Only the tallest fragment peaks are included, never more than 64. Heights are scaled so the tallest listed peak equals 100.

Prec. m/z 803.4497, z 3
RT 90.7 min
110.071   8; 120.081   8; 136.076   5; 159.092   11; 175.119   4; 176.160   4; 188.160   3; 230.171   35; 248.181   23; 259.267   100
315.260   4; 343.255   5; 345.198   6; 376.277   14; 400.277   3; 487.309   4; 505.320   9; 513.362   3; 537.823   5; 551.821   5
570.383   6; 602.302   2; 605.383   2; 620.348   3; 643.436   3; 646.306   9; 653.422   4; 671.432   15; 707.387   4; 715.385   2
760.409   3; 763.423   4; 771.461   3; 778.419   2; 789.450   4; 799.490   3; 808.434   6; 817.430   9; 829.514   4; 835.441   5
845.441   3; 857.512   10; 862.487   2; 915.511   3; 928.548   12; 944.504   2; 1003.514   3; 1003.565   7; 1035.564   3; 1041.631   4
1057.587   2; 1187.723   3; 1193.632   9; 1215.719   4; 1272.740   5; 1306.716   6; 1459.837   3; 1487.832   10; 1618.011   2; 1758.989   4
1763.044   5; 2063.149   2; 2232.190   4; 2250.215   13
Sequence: [TMT6plex]-DWDK[TMT6plex]VIGTNLTGAFLGSR
Probability correct: 99%
Not ruled out: none found
Modified residues: a TMT 6/10/11-plex tag on the N-terminus and a TMT 6/10/11-plex tag on K4; Bonds covered: 13 of 17; Taxon: Bacillus subtilis; Measured neutral mass: 2407.327 Da; Order not fixed by the main ion series: W2-D3, F14-S17
Peak identities: 120.081 is immonium F, 159.092 is immonium W, 175.119 is y1, 230.171 is tag ion, 345.198 is b1, 551.821 is b5++, 646.306 is b3, 707.387 is y7, 808.434 is y8, 915.511 is b13++, 1003.565 is b4, 1035.564 is y10, 1187.723 is a6, 1193.632 is y12, 1215.719 is b6, 1272.740 is b7, 1306.716 is y13, 1459.837 is a9, 1487.832 is b9, 1758.989 is b12, 1763.044 is y15

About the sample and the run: Origin (species): Bacillus subtilis PY79. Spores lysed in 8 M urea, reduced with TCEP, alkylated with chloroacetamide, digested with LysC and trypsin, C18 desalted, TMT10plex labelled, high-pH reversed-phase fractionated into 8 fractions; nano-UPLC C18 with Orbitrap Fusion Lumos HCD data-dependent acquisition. Recorded for this sample: strain: PY79; material: mature spores; extract: high pH reversed-phase peptide fraction; fraction: 7. The peptides come from proteins digested with trypsin.